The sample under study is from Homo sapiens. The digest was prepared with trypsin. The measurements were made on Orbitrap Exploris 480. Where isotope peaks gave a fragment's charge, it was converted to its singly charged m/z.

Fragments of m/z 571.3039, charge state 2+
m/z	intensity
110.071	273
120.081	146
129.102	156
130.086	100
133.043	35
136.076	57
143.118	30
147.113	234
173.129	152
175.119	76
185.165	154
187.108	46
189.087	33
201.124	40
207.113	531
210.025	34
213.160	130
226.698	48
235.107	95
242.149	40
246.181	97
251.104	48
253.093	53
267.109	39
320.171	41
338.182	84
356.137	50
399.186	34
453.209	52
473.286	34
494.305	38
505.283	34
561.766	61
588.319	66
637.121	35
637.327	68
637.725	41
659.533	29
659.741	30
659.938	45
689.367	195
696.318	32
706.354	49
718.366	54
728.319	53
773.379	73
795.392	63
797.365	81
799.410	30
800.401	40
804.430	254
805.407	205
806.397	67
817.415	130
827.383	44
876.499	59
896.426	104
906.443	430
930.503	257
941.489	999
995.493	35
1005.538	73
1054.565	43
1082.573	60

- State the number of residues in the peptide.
  The peptide has 10 residues.

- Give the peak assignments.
  - 941.489: y8
- 110.071: immonium H
- 804.430: y7
- 147.113: y1
- 129.102: y1-18
- 173.129: a2
- 896.426: b8
- 130.086: y1-17
- 246.181: y2
- 338.182: b3
- 797.365: b7
- 637.327: b6
- 453.209: b4
- 1054.565: y9
- 320.171: b3-18
- 201.124: b2
- 133.043: immonium C(cam)
- 995.493: b9
- 505.283: y4
- 399.186: b7^2

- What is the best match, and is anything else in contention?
  SLHDALC[+57.0215]VVK (prob. 0.99)

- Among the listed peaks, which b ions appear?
  b2, b3, b4, b6, b7, b8 and b9.

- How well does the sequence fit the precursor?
  Against the calculated m/z of 571.3053, the error is -2.5 ppm.

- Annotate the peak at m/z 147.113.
  The ion y1 accounts for m/z 147.113: the last residue (K), charge 1+.